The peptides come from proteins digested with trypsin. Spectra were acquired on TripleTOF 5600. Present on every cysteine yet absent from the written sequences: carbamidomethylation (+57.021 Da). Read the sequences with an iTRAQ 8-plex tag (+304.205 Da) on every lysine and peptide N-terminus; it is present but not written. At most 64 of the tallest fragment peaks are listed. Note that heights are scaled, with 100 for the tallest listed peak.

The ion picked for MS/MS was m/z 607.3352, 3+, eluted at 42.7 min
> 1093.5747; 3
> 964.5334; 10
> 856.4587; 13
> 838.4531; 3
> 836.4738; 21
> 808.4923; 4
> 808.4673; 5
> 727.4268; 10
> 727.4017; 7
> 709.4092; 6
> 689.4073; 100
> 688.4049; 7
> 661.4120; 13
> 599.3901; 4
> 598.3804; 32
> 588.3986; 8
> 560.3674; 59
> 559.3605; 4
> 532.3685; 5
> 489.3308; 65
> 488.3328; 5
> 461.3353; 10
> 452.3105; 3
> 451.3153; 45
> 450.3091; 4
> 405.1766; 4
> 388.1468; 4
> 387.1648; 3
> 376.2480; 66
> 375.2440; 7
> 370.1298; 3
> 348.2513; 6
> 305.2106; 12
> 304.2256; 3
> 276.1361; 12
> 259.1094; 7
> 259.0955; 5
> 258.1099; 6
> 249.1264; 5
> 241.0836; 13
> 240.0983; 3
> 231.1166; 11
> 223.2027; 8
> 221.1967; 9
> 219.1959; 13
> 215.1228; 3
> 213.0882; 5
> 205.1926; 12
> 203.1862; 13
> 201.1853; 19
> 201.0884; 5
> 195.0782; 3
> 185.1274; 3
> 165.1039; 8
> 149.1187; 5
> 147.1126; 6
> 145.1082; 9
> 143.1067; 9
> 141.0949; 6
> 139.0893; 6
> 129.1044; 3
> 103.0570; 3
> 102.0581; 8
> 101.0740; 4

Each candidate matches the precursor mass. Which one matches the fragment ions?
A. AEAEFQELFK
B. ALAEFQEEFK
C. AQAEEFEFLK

B, ALAEFQEEFK. b and y ion matches: 3 for A, 11 for B and 2 for C.

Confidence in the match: 99%
Fragment matches: 451.3153 (y1); 598.3804 (y2); 727.4268 (y3); 856.4587 (y4); 376.2480 (b1); 489.3308 (b2); 560.3674 (b3); 689.4073 (b4); 836.4738 (b5); 964.5334 (b6); 1093.5747 (b7); 709.4092 (y3-H2O); 838.4531 (y4-H2O); 348.2513 (a1); 461.3353 (a2); 532.3685 (a3); 661.4120 (a4); 185.1274 (int. LA); 387.1648 (int. EFQ-H2O); 405.1766 (int. EFQ); 305.2106 (intact tag)